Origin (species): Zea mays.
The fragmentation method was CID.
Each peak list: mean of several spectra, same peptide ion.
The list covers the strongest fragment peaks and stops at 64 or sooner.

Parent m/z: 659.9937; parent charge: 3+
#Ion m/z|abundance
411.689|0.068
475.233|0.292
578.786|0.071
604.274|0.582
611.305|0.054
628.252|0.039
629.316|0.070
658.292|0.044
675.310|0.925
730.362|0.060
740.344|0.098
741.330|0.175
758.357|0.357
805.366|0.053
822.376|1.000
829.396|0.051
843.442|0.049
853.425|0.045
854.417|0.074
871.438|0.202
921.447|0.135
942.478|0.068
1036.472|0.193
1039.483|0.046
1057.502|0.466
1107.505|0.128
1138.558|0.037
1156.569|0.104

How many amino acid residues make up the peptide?
It has 18 residues.

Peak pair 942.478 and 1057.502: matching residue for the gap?
The interval measures 115.024 and matches aspartate (D), residue mass 115.027.

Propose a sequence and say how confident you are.
LGGLSNSEIADVFAEWNR
Estimated confidence: 99%

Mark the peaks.
475.233 is y3; 604.274 is y4; 675.310 is y5; 822.376 is y6; 411.689 is y6^2; 921.447 is y7; 1036.472 is y8; 1107.505 is y9; 629.316 is b7; 758.357 is b8; 871.438 is b9; 942.478 is b10; 1057.502 is b11; 1156.569 is b12; 658.292 is y5-NH3; 611.305 is b7-H2O; 740.344 is b8-H2O; 741.330 is b8-NH3; 853.425 is b9-H2O; 854.417 is b9-NH3; 1039.483 is b11-H2O; 1138.558 is b12-H2O; 730.362 is a8; 843.442 is a9